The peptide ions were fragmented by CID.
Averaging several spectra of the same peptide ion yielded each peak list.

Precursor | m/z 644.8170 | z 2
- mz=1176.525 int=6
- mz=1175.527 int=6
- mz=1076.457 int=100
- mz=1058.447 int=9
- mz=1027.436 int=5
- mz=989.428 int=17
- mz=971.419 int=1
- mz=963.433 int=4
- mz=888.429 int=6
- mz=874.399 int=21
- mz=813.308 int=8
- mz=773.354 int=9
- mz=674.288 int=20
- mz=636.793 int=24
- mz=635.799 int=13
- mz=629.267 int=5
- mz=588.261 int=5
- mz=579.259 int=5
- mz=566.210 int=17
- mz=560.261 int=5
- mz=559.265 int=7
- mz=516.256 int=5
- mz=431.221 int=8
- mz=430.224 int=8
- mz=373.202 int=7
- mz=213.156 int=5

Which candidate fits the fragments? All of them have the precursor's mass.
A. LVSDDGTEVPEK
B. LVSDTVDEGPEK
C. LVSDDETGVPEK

Best fit: B
Per candidate, the matched b and y ions number 7 for A, 12 for B and 7 for C.

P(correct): 99%
Peaks accounted for: 1076.457 (y10+) | 874.399 (y8+) | 674.288 (y6+) | 989.428 (y9+) | 635.799 (precursor-H2O++) | 1058.447 (y10-H2O+) | 773.354 (y7+) | 430.224 (y4+) | 559.265 (y5+) | 373.202 (y3+) | 1176.525 (y11+ isotope) | 1175.527 (y11+) | 579.259 (y11-H2O++) | 516.256 (b5+) | 560.261 (y5+ isotope) | 213.156 (b2+) | 588.261 (y11++) | 971.419 (y9-H2O+)